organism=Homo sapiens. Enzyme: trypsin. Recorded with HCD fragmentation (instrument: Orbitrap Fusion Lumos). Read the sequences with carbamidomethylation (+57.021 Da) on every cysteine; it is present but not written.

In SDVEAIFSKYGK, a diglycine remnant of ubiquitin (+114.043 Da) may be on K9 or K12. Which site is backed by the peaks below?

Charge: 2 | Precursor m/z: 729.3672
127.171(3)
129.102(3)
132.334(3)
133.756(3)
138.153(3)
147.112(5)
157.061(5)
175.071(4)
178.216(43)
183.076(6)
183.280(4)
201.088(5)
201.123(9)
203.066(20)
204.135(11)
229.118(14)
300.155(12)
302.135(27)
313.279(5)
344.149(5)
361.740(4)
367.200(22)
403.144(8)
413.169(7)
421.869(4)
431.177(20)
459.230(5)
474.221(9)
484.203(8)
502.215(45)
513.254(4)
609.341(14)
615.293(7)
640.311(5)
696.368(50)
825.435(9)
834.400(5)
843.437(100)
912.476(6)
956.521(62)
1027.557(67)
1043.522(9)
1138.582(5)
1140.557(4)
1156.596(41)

The modification sits at K9, so the peptide is SDVEAIFSK(gg)YGK. The fragment evidence, y1 at 147.112, y2 at 204.135 and y3 at 367.200, agrees with K9 but not with K12.

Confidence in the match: very strong
Fragment assignments:
ion	m/z
y1	147.11
y2	204.14
y3	367.20
y4	609.34
y5	696.37
y6	843.44
y7	956.52
y8	1027.56
y9	1156.60
b2	203.07
b3	302.14
b4	431.18
b5	502.22
b6	615.29
y1-H2O	129.10
y9-H2O	1138.58
b4-H2O	413.17
b5-H2O	484.20
a2	175.07
a5	474.22
internal EA-H2O	183.08
internal EA	201.09
internal VE-CO	201.12
internal VE	229.12
internal VEA	300.16
internal FSK(gg)Y	640.31